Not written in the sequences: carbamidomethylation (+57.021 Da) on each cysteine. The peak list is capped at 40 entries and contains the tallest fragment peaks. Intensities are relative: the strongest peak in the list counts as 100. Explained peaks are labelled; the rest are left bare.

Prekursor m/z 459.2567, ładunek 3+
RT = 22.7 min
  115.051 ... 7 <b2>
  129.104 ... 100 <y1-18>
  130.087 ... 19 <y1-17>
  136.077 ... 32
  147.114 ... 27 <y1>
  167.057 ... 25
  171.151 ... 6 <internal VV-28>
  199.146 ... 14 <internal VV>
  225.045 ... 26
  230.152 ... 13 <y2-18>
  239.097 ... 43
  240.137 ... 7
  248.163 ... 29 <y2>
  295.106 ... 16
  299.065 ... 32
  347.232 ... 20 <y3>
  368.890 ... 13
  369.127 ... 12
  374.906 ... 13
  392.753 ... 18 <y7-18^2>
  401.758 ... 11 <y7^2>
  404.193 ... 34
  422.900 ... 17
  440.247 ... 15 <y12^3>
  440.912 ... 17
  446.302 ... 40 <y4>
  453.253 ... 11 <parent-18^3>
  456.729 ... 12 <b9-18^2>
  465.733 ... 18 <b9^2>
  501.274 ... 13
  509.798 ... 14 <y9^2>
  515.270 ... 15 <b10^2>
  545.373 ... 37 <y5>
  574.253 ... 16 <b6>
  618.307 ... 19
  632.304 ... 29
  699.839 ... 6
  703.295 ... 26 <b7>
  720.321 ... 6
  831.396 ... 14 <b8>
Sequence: GGDKSEEKVVVTK (0.99)
Error: +9.3 ppm
Bonds covered: 10 of 12
Source protein: Neurofilament medium polypeptide (NEFM, P07197)
Species: Homo sapiens
Order taken from the database: D3-K4, S5-E6

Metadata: The sample was taken from Homo sapiens. Enzyme used for proteolysis: trypsin. Fragmentation was done with HCD.